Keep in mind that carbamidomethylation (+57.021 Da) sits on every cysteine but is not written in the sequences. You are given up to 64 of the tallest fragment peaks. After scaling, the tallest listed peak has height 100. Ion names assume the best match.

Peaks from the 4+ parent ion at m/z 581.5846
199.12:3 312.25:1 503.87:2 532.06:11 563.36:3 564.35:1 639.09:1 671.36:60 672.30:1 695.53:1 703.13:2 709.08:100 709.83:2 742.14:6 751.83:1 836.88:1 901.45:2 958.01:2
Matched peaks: 709.08 y18^3 | 671.36 y17^3 | 742.14 y19^3 | 199.12 b2 | 563.36 y4 | 901.45 y15^2 | 312.25 b3
Suggested sequence: VVLPLEGLIDMDK[+8.0142]EISR[+10.0083]LEK[+8.0142]
Match probability: 0.90
PTMs: a heavy SILAC label on K13, a heavy SILAC label on R17 and a heavy SILAC label on K20
Formula: C84[13C]18H177N17[15N]8O32S
Calculated mass: 2322.3079 Da
Error: +0.6 ppm
Share of listed intensity explained: 87%
Bond coverage: 5 of 19
Precursor neutral mass: 2322.309 Da

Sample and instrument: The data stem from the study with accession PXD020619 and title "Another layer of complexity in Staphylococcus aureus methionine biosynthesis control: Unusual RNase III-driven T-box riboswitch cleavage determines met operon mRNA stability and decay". Species: Staphylococcus aureus subsp. aureus str. Newman. Conditions of this sample: strain: Newman; material: cells; medium: chemically defined medium without methionine; treatment: methionine addition after methionine deprivation; dose: 10 mM methionine. The digesting enzyme was trypsin. Fragments were measured at unit resolution, so match them within 0.5 m/z.